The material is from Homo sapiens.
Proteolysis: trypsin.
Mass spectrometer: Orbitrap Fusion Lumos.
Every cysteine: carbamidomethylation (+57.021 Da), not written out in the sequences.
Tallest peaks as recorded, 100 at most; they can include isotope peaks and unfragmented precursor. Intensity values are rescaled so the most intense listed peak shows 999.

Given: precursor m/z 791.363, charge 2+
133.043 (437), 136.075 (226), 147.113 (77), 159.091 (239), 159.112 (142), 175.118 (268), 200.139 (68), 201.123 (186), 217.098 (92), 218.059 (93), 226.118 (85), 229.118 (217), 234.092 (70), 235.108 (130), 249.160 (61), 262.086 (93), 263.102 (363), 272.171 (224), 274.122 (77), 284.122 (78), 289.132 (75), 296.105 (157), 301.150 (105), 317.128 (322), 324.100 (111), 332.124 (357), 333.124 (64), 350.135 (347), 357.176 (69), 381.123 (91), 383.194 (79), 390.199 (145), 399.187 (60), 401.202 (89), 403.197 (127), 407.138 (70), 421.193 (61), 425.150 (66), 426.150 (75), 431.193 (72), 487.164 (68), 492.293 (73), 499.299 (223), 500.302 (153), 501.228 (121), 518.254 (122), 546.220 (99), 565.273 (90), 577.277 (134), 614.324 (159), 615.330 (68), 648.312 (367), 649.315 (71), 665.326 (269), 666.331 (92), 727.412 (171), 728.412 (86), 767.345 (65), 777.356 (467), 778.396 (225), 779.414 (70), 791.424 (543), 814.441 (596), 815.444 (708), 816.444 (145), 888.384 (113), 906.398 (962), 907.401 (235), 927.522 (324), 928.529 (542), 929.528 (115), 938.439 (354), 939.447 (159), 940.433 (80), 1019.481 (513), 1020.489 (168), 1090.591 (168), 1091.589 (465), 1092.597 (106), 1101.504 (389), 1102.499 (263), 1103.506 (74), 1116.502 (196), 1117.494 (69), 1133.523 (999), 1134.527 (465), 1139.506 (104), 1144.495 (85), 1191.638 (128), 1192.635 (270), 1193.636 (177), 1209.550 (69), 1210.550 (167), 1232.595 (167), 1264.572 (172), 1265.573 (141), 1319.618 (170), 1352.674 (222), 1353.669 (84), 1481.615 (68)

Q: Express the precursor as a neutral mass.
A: 1580.711 Da, from (m/z − 1.00728) × 2.

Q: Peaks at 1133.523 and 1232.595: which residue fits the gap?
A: Taking the difference yields 99.072, in agreement with valine (V), residue mass 99.068.

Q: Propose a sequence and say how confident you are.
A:
#1 FDSVNLEEACLER | 0.99

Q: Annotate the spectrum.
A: 175.118 -> y1 +R | 577.277 -> y4 +CLE | 648.312 -> y5 +A | 777.356 -> y6 +E | 906.398 -> y7 +E | 1019.481 -> y8 +L | 1133.523 -> y9 +N | 1232.595 -> y10 +V | 1319.618 -> y11 +S | 263.102 -> b2 +FD | 350.135 -> b3 +S | 888.384 -> y7-H2O | 1116.502 -> y9-NH3 | 332.124 -> b3-H2O | 431.193 -> b4-H2O | 546.220 -> b5-NH3 | 235.108 -> a2 | 301.150 -> int(SVN) | 357.176 -> int(NLE) | 133.043 -> C(cam) immonium | 333.124 -> b3-H2O M+1 | 649.315 -> y5 M+1 | 907.401 -> y7 M+1 | 1020.489 -> y8 M+1 | 1134.527 -> y9 M+1
Apparently also in the isolation window: VECTYISIDQVPR, 2+, precursor 790.39. Ions: 229.118 -> b2 | 272.171 -> y2 | 499.299 -> y4 | 614.324 -> y5 | 727.412 -> y6 | 814.441 -> y7 | 927.522 -> y8 | 1090.591 -> y9 | 1191.638 -> y10 | 1209.550 -> b10